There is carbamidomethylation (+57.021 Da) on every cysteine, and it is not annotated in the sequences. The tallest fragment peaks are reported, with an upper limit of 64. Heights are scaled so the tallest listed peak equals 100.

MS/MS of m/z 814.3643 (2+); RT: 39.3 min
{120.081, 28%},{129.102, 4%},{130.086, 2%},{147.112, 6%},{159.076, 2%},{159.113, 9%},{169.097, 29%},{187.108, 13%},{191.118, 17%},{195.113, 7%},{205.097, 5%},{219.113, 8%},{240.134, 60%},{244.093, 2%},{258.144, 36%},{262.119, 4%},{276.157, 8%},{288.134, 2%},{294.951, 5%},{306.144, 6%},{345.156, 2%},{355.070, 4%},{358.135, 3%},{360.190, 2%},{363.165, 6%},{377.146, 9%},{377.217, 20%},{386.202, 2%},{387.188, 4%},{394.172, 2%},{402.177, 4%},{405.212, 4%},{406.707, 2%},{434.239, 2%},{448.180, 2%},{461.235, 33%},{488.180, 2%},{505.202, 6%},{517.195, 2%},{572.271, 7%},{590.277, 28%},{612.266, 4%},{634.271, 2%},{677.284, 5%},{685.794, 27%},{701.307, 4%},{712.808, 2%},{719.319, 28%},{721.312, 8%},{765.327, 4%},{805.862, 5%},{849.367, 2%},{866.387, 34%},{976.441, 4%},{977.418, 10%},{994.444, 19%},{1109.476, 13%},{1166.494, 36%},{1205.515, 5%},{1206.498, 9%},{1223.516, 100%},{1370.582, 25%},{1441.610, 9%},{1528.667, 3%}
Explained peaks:
147.112  y1 +K
276.157  y2 +E
461.235  y4 +GQ
590.277  y5 +E
719.319  y6 +E
866.387  y7 +F
994.444  y8 +Q
1109.476  y9 +D
1166.494  y10 +G
1223.516  y11 +G
612.266  y11^2+
1370.582  y12 +F
685.794  y12^2+
1441.610  y13 +A
721.312  y13^2+
187.108  b2 +VS
258.144  b3 +A
405.212  b4 +F
129.102  y1-H2O
130.086  y1-NH3
386.202  y3-H2O
387.188  y3-NH3
572.271  y5-H2O
701.307  y6-H2O
849.367  y7-NH3
976.441  y8-H2O
977.418  y8-NH3
1205.515  y11-H2O
677.284  y12-NH3^2+
169.097  b2-H2O
240.134  b3-H2O
1206.498  b12-H2O
159.113  a2
377.217  a4
159.076  SA internal
191.118  AF-CO internal
205.097  FG internal
219.113  AF internal
244.093  DQ internal
262.119  FGG internal
288.134  SAF-H2O internal
306.144  SAF internal
358.135  GGDQ internal
363.165  SAFG internal
377.146  FGGD internal
448.180  GDQF internal
120.081  imm. F
Ranked matches:
  VSAFGGDQFEEGQEK [almost certain]
Formula: C70H102N18O27; Protein: Solute carrier family 15 member 1 (SLC15A1, P46059); Location: 143-157; Species: Homo sapiens

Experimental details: In terms of species, the sample is from Homo sapiens. Fragment ions were generated by HCD.